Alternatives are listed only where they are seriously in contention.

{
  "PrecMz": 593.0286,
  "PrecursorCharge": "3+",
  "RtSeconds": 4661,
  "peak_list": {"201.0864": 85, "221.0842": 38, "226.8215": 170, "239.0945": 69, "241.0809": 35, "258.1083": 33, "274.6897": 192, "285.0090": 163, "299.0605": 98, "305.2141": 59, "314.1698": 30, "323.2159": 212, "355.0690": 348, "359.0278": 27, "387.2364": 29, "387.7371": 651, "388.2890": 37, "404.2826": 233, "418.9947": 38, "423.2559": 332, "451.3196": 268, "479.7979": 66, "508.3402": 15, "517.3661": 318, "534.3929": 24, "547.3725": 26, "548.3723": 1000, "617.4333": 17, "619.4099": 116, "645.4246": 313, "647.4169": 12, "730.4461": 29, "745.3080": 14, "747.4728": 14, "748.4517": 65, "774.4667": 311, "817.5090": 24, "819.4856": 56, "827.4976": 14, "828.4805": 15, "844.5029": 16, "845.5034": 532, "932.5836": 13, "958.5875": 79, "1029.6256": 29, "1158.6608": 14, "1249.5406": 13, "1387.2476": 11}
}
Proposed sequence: (tmtpro)-VLQEALAEAPK(tmtpro)
Certainty: almost certain, 99%
Other possibilities: none
Modifications: a TMTpro tag on the N-terminus and a TMTpro tag on K11 | Calculated mass: 1776.0642 Da | Precursor error: -0.1 ppm | Intensity explained: 61% | Cleavages seen: 10 of 10 | Source protein: Uncharacterized protein (Bd3119, Q6MIN4) | Protein's organism: Bdellovibrio bacteriovorus
Fragment ions: 201.0864 = int(EA), 258.1083 = int(QE), 274.6897 = y2^2+, 305.2141 = cleaved tag, 314.1698 = int(EAL), 404.2826 = b1, 451.3196 = y1, 517.3661 = b2, 548.3723 = y2, 617.4333 = a3, 619.4099 = y3, 645.4246 = b3, 730.4461 = y4-18, 748.4517 = y4, 774.4667 = b4, 817.5090 = a5, 819.4856 = y5, 827.4976 = b5-18, 828.4805 = b5-17, 845.5034 = b5, 958.5875 = b6, 1029.6256 = b7, 1158.6608 = b8

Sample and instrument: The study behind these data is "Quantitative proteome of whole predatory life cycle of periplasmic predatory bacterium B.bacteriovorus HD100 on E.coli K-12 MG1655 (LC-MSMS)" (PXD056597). Sample species: Bdellovibrio bacteriovorus HD100. Sample details: strain: HD100 and K-12 MG1655; material: cell pellet; genotype: wild type; medium: Ca/HEPES buffer. Digestion: trypsin. Mass spectrometer used: Orbitrap Fusion Lumos.